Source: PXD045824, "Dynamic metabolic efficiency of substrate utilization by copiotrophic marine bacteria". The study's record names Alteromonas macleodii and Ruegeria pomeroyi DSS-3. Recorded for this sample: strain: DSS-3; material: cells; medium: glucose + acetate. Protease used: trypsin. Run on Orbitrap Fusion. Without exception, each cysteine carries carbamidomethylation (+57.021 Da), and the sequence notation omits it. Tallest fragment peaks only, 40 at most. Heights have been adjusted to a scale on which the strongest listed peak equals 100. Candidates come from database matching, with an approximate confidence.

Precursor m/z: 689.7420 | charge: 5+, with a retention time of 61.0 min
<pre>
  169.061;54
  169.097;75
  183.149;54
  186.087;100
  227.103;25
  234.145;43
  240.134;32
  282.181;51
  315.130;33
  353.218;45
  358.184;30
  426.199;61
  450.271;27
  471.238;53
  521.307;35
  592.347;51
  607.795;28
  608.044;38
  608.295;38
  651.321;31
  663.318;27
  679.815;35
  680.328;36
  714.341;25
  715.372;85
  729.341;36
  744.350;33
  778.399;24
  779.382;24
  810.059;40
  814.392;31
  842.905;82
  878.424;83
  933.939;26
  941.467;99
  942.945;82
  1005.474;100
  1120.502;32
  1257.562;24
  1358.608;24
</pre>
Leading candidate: APAPIAAPVNDPPMHGAKPADTPSAEPEPDREAK (highly likely)
Molecular formula: C149H234N42O50S; Theoretical neutral mass: 3443.6780 Da; Explained intensity: 37%; Cleavages seen: 9 of 33; Protein match: DUF4177 domain-containing protein (SPO2848, Q5LPK0); Position in protein: 138-171; Species: Ruegeria pomeroyi; Residues the ladder does not order: A1-P2, P4-I5, P8-D11, P12-T22, P23-E26, P27-E28, P29-K34
Fragment annotation: y6 (715.372), y8 (941.467), y8(2+) (471.238), y12(2+) (663.318), y23(3+) (810.059), b2 (169.097), b3 (240.134), b5 (450.271), b6 (521.307), b7 (592.347), internal API (282.181), internal APIA (353.218), internal PVND (426.199)
Likely also present: GQEAGGIVTHDPEQGFNSAR (3+), giving b2 (186.087), b3 (315.130), y6 (651.321), y7 (779.382), y9 (1005.474), y10 (1120.502), y11 (1257.562), y12 (1358.608)